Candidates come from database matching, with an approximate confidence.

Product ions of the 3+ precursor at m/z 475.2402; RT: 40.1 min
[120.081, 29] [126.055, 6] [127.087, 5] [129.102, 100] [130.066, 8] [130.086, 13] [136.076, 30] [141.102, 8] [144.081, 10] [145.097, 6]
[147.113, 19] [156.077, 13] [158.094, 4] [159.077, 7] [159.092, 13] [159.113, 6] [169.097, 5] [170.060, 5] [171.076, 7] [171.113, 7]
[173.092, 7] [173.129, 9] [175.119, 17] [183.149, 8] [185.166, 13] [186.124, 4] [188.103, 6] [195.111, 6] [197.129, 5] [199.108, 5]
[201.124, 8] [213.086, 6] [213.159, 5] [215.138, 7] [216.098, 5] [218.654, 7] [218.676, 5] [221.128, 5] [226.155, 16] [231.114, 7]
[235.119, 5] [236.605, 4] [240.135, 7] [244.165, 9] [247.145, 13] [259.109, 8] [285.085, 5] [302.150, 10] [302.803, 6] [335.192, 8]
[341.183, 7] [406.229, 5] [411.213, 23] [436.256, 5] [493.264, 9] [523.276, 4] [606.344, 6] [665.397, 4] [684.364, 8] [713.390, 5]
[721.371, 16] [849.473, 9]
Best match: NTFDPKDLSASTK [0.99]
Mods: none
Formula: C61H98N16O23
Calculated mass: 1422.6991 Da
Explained intensity: 39%
Cleavages seen: 8 of 12
Specificity: one end was not made by the enzyme
Identified fragments: 120.081 F immonium, 129.102 y1-H2O, 130.086 y1-NH3, 147.113 y1, 159.092 y3-H2O 2+, 188.103 a2, 216.098 b2, 335.192 y3, 341.183 int DPK, 406.229 y4, 493.264 y5, 606.344 y6, 721.371 y7, 849.473 y8

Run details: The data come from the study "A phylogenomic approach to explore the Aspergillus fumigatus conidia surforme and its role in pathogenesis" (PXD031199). Sample conditions: material: conidial surface peptides (trypsin shaving); medium: potato dextrose agar. Protease for the digest: trypsin. The experiment used Q Exactive HF as its mass spectrometer.